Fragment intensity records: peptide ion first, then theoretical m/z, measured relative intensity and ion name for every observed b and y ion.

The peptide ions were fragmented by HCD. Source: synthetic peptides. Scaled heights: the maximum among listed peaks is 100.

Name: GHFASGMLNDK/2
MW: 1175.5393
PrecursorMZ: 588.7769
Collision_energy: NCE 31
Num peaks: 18
147.113 8 y_1+
195.088 100 b_2+
262.140 10 y_2+
342.156 35 b_3+
376.183 17 y_3+
413.193 6 b_4+
489.267 11 y_4+
500.225 2 b_5+
557.247 3 b_6+
560.266 7 y_10++
620.307 3 y_5+
677.329 9 y_6+
688.287 8 b_7+
764.361 20 y_7+
801.371 5 b_8+
835.398 34 y_8+
982.466 50 y_9+
1030.441 2 b_10+

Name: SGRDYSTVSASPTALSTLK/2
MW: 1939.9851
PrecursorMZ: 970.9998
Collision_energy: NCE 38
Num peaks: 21
147.113 41 y_1+
260.197 36 y_2+
301.162 6 b_3+
361.245 22 y_3+
416.189 14 b_4+
448.277 32 y_4+
556.254 20 b_11++
561.361 19 y_5+
632.398 7 y_6+
655.305 4 b_13++
690.823 4 b_14++
767.332 18 b_7+
830.498 7 y_8+
866.400 32 b_8+
953.432 34 b_9+
1024.469 41 b_10+
1075.599 6 y_11+
1111.501 100 b_11+
1309.602 7 b_13+
1380.639 19 b_14+
1580.755 4 b_16+

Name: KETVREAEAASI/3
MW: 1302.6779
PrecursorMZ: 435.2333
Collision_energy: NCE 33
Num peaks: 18
132.102 100 y_1+
219.134 67 y_2+
258.145 5 b_2+
372.206 2 b_6++
407.725 12 b_7++
472.246 41 b_8++
473.254 3 y_9++
490.251 4 y_5+
507.764 78 b_9++
543.283 31 b_10++
586.799 8 b_11++
614.362 2 b_5+
743.405 3 b_6+
814.442 5 b_7+
943.484 14 b_8+
945.500 1 y_9+
1014.521 16 b_9+
1085.559 8 b_10+

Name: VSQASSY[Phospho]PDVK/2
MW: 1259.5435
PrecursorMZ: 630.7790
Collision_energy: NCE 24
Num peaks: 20
147.113 6 y_1+
187.108 8 b_2+
246.181 21 y_2+
315.166 17 b_3+
386.203 38 b_4+
394.665 2 y_6++
438.181 6 y_7++
458.261 27 y_4+
473.235 5 b_5+
537.729 60 y_9++
581.245 46 y_10++
701.291 14 y_5+
788.323 36 y_6+
803.297 7 b_7+
875.355 100 y_7+
946.392 80 y_8+
1015.377 7 b_9+
1074.450 3 y_9+
1114.445 3 b_10+
1161.482 5 y_10+

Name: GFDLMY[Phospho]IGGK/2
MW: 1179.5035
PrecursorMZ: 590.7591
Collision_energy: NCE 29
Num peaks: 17
147.113 5 y_1+
204.134 6 y_2+
205.097 33 b_2+
261.156 19 y_3+
320.124 66 b_3+
374.240 20 y_4+
374.659 2 y_6++
431.201 6 y_7++
433.208 6 b_4+
488.714 1 y_8++
562.248 2 y_9++
564.249 2 b_5+
617.269 54 y_5+
748.310 100 y_6+
807.278 1 b_6+
861.394 45 y_7+
976.421 75 y_8+

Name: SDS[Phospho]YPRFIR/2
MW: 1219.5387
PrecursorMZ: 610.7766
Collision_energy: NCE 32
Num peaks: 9
175.119 82 y_1+
203.066 7 b_2+
288.203 8 y_2+
344.716 69 y_5++
426.248 100 y_6++
435.271 14 y_3+
509.747 26 y_7++
688.425 11 y_5+
1046.434 3 b_8+

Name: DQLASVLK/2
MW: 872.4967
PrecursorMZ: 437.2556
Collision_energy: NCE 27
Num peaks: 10
147.113 17 y_1+
244.093 100 b_2+
260.197 24 y_2+
357.177 10 b_3+
359.265 8 y_3+
379.742 1 y_7++
428.214 1 b_4+
446.297 25 y_4+
517.334 70 y_5+
630.419 91 y_6+